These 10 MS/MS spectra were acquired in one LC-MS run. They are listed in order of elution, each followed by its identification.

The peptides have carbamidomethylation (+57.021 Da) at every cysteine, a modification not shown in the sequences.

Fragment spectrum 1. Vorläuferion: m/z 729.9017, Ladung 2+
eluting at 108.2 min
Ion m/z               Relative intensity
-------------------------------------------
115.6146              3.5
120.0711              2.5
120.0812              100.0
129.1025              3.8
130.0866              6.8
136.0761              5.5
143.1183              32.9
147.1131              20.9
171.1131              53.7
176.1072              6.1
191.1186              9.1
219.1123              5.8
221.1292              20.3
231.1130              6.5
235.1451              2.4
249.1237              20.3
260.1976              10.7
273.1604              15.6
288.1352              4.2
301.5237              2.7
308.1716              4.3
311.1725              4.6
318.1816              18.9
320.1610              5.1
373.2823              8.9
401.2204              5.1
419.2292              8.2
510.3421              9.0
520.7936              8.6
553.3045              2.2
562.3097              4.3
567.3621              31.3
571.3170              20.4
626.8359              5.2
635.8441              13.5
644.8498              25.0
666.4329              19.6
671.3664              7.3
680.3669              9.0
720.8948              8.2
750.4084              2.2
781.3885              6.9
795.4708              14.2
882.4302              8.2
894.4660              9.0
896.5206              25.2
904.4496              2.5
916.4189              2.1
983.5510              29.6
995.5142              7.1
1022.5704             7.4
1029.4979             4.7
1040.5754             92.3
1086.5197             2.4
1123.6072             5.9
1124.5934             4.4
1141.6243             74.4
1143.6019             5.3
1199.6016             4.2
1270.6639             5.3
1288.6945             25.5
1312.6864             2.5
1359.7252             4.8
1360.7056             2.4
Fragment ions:
immonium F: 120.0812
y10: 1040.5754
y11: 1141.6243
b2: 171.1131
a2: 143.1183
y5: 567.3621
y9: 983.5510
y12: 1288.6945
y8: 896.5206
y12^2+: 644.8498
y1: 147.1131
y11^2+: 571.3170
int(FT-CO): 221.1292
int(FT): 249.1237
y6: 666.4329
b3: 318.1816
y7: 795.4708
y12-H2O^2+: 635.8441
y2: 260.1976
int(AF-CO): 191.1186
y13^2+: 680.3669
y4: 510.3421
y3: 373.2823
y10^2+: 520.7936
prec-H2O^2+: 720.8948
b4: 419.2292
y10-H2O: 1022.5704
y13-H2O^2+: 671.3664
y1-NH3: 130.0866
int(FT-H2O): 231.1130
y11-H2O: 1123.6072
int(AF): 219.1123
int(AFT): 320.1610
b4-H2O: 401.2204
y13: 1359.7252
y11-NH3: 1124.5934
int(GHL): 308.1716
y11-H2O^2+: 562.3097
b12: 1199.6016
y1-H2O: 129.1025
b13: 1312.6864
b11: 1086.5197
Best hit: VAFTGSTEVGHLIK
Probability: 0.99
Protein: aldehyde dehydrogenase (NAD(+)) (ALDH2, A0A8V1ABW8)
Order taken from the database: none

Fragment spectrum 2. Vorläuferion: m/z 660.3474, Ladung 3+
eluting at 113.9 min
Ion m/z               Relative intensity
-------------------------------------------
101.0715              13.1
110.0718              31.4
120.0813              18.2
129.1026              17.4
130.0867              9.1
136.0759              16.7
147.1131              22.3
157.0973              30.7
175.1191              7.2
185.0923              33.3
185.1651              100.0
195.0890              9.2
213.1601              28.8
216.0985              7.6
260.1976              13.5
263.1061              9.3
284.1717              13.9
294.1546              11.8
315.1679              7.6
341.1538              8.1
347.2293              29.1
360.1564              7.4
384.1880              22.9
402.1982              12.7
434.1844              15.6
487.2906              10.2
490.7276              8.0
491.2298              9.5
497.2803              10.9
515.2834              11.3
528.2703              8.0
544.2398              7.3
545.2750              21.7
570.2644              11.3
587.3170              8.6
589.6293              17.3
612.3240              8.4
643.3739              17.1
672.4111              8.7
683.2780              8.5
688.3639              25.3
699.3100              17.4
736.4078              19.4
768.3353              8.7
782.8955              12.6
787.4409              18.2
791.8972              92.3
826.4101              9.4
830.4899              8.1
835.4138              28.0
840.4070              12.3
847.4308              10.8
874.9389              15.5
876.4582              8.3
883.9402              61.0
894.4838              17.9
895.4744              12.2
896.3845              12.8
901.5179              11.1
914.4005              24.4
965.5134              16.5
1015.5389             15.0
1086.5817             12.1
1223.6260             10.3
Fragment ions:
a2: 185.1651
y14^2+: 791.8972
y16^2+: 883.9402
int(PS): 185.0923
immonium H: 110.0718
int(PS-CO): 157.0973
b2: 213.1601
y15^2+: 835.4138
y6: 688.3639
y1: 147.1131
immonium F: 120.0813
y1-H2O: 129.1026
y16^3+: 589.6293
y16-H2O^2+: 874.9389
y2: 284.1717
y14-H2O^2+: 782.8955
y15-H2O^2+: 826.4101
y1-NH3: 130.0867
y5: 587.3170
y10-NH3^2+: 528.2703
Best hit: VIPSPFEHADVVTTTTHK
Probability: 0.90
Order taken from the database: V1-I2, P5-V12
Probably co-isolated: GHVFEESQVAGTPM(ox)FVVK (3+), giving b2 195.0890, b3 294.1546, b5 570.2644, b6 699.3100, y6 736.4078, b8 914.4005, y9 965.5134

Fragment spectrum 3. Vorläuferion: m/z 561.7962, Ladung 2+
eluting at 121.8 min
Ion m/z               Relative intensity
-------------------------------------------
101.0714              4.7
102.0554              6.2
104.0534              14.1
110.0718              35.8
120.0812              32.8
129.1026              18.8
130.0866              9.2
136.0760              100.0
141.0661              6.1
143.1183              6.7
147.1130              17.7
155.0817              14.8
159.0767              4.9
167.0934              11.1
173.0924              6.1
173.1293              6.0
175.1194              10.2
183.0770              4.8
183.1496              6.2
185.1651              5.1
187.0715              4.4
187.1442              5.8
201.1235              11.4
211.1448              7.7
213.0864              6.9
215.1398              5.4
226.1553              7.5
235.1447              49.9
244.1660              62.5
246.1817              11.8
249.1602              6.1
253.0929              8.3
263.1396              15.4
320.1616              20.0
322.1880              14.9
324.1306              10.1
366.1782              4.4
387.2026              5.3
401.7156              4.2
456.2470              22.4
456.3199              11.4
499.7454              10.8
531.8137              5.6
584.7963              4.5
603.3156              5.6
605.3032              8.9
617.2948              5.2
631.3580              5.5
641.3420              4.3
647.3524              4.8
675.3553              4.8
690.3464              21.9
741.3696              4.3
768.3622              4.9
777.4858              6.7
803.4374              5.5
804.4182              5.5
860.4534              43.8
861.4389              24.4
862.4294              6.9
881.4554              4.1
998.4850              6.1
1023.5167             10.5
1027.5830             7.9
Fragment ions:
immonium Y: 136.0760
y2: 244.1660
a2: 235.1447
y8: 860.4534
immonium F: 120.0812
y4: 456.2470
y6: 690.3464
b3: 320.1616
y1-H2O: 129.1026
y1: 147.1130
b2: 263.1396
int(IS): 201.1235
y9: 1023.5167
y1-NH3: 130.0866
y2-H2O: 226.1553
int(PD): 213.0864
int(IS-CO): 173.1293
y5: 603.3156
y7: 803.4374
Best hit: VYGISFPDPK
Probability: 0.99
Protein: threonine--tRNA ligase (ThrRS, Q8MRL7)
Order taken from the database: P7-D8

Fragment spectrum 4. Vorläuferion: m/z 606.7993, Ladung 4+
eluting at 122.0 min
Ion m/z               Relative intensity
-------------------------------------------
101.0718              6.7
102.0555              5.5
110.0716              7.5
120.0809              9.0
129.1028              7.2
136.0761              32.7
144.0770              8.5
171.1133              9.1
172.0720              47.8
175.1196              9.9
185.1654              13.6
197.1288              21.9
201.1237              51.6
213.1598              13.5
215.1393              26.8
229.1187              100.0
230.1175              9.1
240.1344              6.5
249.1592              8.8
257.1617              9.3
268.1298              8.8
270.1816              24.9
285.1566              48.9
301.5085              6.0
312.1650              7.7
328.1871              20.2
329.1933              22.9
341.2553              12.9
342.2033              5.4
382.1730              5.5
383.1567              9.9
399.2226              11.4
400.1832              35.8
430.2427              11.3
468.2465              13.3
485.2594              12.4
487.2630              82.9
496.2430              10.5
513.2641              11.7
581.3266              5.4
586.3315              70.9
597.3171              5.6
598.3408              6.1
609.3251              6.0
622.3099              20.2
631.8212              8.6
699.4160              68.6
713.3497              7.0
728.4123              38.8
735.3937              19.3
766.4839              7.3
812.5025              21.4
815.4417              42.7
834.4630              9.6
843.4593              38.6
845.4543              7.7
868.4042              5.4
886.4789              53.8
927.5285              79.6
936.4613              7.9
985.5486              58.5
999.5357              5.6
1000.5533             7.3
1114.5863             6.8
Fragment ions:
immonium Y: 136.0761
a2: 215.1393
y4: 622.3099
y5: 735.3937
y1: 175.1196
y6: 834.4630
immonium F: 120.0809
y10^2+: 631.8212
immonium H: 110.0716
y11^2+: 713.3497
immonium Q: 101.0718
a1: 102.0555
Best hit: EITQYHNIYADNQVIHFYR
Probability: 0.90
Protein: DNA polymerase epsilon catalytic subunit (POLE, A0A8V0ZUF2)
Order taken from the database: E1-I8, A10-Q13, H16-Y18
Probably co-isolated: NGIDILVGTPGR (2+), giving b2 172.0720, b3 285.1566, y3 329.1933, b4 400.1832, y4 430.2427, y5 487.2630, b5 513.2641, y6 586.3315, y7 699.4160, y8 812.5025, y9 927.5285

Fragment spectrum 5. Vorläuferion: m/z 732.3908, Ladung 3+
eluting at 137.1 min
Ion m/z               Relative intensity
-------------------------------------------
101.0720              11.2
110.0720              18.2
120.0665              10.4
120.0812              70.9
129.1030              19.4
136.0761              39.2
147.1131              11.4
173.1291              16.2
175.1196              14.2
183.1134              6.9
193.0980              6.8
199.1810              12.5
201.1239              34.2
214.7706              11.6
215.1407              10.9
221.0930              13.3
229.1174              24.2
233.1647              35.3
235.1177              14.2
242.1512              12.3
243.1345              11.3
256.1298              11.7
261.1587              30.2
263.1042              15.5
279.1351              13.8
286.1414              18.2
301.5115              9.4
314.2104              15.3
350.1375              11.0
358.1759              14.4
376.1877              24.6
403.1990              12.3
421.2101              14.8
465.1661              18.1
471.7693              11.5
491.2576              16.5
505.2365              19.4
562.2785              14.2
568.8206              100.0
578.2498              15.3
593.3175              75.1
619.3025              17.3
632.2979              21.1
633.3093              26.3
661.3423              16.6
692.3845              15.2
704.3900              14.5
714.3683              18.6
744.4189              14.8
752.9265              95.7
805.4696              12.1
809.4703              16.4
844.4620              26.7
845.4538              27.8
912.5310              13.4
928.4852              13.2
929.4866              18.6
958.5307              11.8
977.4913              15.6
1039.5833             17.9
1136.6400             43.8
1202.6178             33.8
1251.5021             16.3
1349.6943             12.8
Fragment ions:
y10^2+: 568.8206
y14^2+: 752.9265
y5: 593.3175
y10: 1136.6400
immonium Y: 136.0761
a2: 201.1239
b2: 229.1174
b3: 286.1414
immonium H: 110.0720
int(DGYE): 465.1661
y9: 1039.5833
y15^2+: 809.4703
b5: 578.2498
y6: 692.3845
y14-NH3^2+: 744.4189
y13^2+: 704.3900
y1: 175.1196
int(PH): 235.1177
int(GY): 221.0930
y7: 805.4696
int(PGT): 256.1298
y8^2+: 471.7693
int(EL): 243.1345
int(GYE): 350.1375
int(TL): 215.1407
int(GY-CO): 193.0980
Best hit: LDGYELPGTLPPHLVPPSHR
Probability: 0.99
Protein: EH domain containing 4 (EHD4, F1NV47)
Order taken from the database: L1-D2, Y4-E5, G8-L10, P16-H19

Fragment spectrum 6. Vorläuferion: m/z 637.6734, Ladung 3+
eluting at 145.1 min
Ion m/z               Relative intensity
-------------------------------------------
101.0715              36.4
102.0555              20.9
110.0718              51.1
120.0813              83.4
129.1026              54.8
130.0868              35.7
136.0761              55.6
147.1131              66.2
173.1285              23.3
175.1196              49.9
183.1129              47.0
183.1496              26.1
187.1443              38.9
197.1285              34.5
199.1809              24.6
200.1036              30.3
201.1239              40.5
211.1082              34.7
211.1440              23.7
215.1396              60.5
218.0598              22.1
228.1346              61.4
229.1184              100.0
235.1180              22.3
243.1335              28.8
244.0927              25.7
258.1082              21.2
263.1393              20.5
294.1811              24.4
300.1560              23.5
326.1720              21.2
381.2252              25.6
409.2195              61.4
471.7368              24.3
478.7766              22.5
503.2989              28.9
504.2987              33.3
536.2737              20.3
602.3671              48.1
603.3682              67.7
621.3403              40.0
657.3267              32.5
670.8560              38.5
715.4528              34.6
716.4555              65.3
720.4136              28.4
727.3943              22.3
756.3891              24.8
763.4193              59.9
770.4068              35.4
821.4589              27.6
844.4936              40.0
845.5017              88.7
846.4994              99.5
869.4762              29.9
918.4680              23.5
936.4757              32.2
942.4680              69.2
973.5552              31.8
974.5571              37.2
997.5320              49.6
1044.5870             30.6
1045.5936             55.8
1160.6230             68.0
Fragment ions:
immonium F: 120.0813
y1: 147.1131
b2: 228.1346
y6: 763.4193
y1-H2O: 129.1026
immonium H: 110.0718
y8: 997.5320
y11^2+: 670.8560
immonium Q: 101.0715
y1-NH3: 130.0868
b2-NH3: 211.1082
y12^2+: 727.3943
immonium E: 102.0555
Best hit: LNETILETPHPLMFQK
Probability: 0.90
Protein: Regulator of G protein signaling 10 (RGS10, A0A1L1RQE4)
Order taken from the database: L1-N2, E3-T4, L6-T8, P9-H10, P11-Q15

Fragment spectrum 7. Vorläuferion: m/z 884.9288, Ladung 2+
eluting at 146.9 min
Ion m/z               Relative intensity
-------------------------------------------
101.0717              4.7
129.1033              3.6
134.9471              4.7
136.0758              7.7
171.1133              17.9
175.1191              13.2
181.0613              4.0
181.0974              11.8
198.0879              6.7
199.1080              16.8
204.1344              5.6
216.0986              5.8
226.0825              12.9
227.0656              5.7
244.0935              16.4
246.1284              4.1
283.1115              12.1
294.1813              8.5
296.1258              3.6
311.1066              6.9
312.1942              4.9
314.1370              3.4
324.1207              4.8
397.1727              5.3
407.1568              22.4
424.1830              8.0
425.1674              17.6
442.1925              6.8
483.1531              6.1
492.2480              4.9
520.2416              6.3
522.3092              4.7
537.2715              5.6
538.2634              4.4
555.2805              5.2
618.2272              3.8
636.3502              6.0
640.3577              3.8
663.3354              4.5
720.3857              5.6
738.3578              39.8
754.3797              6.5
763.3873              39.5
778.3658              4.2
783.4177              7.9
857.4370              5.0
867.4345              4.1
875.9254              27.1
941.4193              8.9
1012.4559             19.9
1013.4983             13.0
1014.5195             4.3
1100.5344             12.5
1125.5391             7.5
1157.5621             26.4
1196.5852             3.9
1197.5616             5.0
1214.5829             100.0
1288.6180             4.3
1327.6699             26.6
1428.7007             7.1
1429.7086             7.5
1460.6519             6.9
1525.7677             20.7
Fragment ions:
y11: 1214.5829
y14^2+: 763.3873
prec-H2O^2+: 875.9254
y12: 1327.6699
y10: 1157.5621
y14: 1525.7677
int(LG): 171.1133
b4-NH3: 425.1674
int(PT): 199.1080
b2: 244.0935
y1: 175.1191
y8: 1013.4983
b2-H2O: 226.0825
y9: 1100.5344
int(PT-H2O): 181.0974
int(PTL-H2O): 294.1813
b4-H2O: 424.1830
y6: 783.4177
y13 iso1: 1429.7086
y13: 1428.7007
b4: 442.1925
y14-H2O^2+: 754.3797
y5: 636.3502
a2: 216.0986
b2-NH3: 227.0656
b5-H2O: 537.2715
b5: 555.2805
y11-NH3: 1197.5616
int(PTL): 312.1942
b3-NH3: 324.1207
y4: 522.3092
a1: 101.0717
y7-NH3: 867.4345
y11-H2O: 1196.5852
int(DPT-H2O): 296.1258
int(DPT): 314.1370
Best hit: QDPTLGGSETFNSFLR
Probability: 0.99
Protein: Sorting nexin-17 (SNX17, A0A8V0Y440)
Order taken from the database: Q1-D2, E9-T10, S13-L15
Probably co-isolated: M(ox)YGDYIAYDCWLGK (2+), giving y2 204.1344, b2 311.1066, b4 483.1531, y7 941.4193, y8 1012.4559, y9 1125.5391, y12 1460.6519

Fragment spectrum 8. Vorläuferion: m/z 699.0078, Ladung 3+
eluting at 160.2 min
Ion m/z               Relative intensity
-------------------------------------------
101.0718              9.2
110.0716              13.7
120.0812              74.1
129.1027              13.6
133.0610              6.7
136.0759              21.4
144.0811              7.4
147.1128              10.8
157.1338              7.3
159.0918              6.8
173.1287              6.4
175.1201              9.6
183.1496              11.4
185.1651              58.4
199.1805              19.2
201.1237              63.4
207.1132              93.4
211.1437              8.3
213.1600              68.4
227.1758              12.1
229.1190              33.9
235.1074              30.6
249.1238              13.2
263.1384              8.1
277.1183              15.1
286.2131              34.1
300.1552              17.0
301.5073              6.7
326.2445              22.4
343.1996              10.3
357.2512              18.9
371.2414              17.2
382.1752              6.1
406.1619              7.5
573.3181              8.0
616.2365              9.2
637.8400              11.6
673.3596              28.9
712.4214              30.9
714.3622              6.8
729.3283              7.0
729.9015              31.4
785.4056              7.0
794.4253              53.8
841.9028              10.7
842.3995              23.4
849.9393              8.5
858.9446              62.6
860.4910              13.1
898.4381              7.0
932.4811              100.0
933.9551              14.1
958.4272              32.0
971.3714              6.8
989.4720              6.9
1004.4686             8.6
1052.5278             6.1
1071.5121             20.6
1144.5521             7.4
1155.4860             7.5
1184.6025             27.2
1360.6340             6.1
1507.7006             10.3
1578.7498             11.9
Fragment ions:
a2: 201.1237
b2: 229.1190
y6: 712.4214
y3: 371.2414
b3: 300.1552
y16^2+: 933.9551
immonium H: 110.0716
y14^2+: 841.9028
y1: 175.1201
immonium Q: 101.0718
y10: 1144.5521
y15^2+: 898.4381
Best hit: DIAILQCHGEMDPMIPVR
Probability: 0.90
Protein: palmitoyl-protein hydrolase (LYPLA2, A0A8V0YRM3)
Order taken from the database: D1-I2, L5-H8, G9-D12, P13-I15, P16-V17

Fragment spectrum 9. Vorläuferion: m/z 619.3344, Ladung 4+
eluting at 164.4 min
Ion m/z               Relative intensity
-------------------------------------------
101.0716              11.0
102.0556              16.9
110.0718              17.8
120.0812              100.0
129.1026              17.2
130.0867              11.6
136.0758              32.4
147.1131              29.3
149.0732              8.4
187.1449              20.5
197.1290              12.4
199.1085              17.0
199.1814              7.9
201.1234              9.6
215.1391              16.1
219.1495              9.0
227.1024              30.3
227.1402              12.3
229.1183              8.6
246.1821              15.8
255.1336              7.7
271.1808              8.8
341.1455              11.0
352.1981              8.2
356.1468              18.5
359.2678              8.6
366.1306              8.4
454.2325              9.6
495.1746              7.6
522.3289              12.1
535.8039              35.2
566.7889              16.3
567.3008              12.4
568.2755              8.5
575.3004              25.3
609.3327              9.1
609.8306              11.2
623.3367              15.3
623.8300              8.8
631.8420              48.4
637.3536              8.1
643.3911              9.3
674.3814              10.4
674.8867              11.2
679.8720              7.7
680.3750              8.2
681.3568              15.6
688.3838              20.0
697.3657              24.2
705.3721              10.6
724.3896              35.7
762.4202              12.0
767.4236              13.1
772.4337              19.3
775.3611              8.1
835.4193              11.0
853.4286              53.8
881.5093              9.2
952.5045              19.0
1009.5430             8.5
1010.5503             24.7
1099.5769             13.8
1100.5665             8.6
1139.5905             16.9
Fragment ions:
immonium F: 120.0812
y7: 853.4286
b11^2+: 631.8420
y6: 724.3896
immonium Y: 136.0758
int(PE): 227.1024
y1: 147.1131
b10^2+: 575.3004
a2: 187.1449
b12^2+: 688.3838
y8: 952.5045
immonium H: 110.0718
y1-H2O: 129.1026
int(PE-CO): 199.1085
immonium E: 102.0556
b10-NH3^2+: 566.7889
b2: 215.1391
y2: 246.1821
b6: 681.3568
y9: 1099.5769
b2-H2O: 197.1290
y4: 522.3289
y1-NH3: 130.0867
y7-H2O: 835.4193
int(PEN): 341.1455
int(DL-CO): 201.1234
int(PENI): 454.2325
int(DL): 229.1183
y3: 359.2678
b5: 568.2755
int(SDY): 366.1306
b3: 352.1981
b12-NH3^2+ iso1: 680.3750
y5: 637.3536
b12-NH3^2+: 679.8720
int(ESDY): 495.1746
Best hit: LTHTDLKPENILFVESDYIVK
Probability: 0.99
Protein: dual-specificity kinase (CLK4, E1C4D8)
Order taken from the database: L1-T2, T4-D5, K7-N10

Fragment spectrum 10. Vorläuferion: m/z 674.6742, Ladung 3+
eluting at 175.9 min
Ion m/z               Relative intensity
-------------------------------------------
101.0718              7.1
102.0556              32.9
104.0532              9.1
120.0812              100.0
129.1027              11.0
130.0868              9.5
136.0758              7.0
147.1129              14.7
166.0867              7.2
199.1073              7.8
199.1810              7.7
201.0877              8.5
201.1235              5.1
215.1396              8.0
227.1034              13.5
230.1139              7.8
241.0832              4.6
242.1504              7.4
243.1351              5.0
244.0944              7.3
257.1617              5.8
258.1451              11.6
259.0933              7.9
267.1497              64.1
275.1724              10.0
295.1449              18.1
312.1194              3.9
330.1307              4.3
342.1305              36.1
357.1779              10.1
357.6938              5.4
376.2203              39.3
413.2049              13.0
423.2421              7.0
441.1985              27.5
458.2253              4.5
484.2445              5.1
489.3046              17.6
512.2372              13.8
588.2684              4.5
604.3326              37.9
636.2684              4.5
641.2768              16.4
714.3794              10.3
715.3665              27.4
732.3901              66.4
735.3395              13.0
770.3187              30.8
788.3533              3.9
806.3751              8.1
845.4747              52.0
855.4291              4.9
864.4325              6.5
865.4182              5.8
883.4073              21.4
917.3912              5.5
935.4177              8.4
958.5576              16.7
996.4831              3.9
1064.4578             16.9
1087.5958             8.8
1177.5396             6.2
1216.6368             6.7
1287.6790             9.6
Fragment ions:
immonium F: 120.0812
y6: 732.3901
a2: 267.1497
y7: 845.4747
y3: 376.2203
y5: 604.3326
int(PED): 342.1305
immonium E: 102.0556
int(PEDV): 441.1985
y6-NH3: 715.3665
b2: 295.1449
y4: 489.3046
b9: 1064.4578
y8: 958.5576
int(PEDVAE): 641.2768
y1: 147.1129
int(PEDVA): 512.2372
int(PE): 227.1034
b6: 735.3395
y2-NH3: 258.1451
y1-H2O: 129.1027
y6-H2O: 714.3794
int(IQD): 357.1779
y2: 275.1724
y11: 1287.6790
y1-NH3: 130.0868
y9: 1087.5958
int(AE): 201.0877
b8: 935.4177
b7: 806.3751
int(IT): 215.1396
int(EE): 259.0933
int(TQ): 230.1139
int(PE-CO): 199.1073
int(IQ): 242.1504
int(QD): 244.0944
immonium Q: 101.0718
y7^2+: 423.2421
y10: 1216.6368
y15^2+: 864.4325
b10: 1177.5396
y2-H2O: 257.1617
y6-H2O^2+: 357.6938
int(EL): 243.1351
y15-H2O^2+: 855.4291
int(EE-H2O): 241.0832
int(QDIT): 458.2253
b5: 636.2684
int(AEE): 330.1307
int(AEE-H2O): 312.1194
Best hit: FFPEDVAEELIQDITQK
Probability: 0.99
Protein: Ezrin (EZR, A0A8V0XUZ3)
Order taken from the database: P3-D5

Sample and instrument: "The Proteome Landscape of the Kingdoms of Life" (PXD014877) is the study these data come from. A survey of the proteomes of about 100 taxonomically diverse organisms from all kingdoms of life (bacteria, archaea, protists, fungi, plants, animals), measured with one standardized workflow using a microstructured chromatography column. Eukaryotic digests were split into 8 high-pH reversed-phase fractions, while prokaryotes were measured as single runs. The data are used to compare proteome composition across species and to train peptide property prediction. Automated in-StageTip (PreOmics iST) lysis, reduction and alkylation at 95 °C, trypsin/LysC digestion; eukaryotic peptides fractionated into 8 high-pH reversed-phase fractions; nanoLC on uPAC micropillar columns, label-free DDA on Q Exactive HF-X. Conditions of this sample: organism: Gallus gallus; fraction: high-pH fraction 7. Protein cleavage by trypsin. Dissociation method: HCD.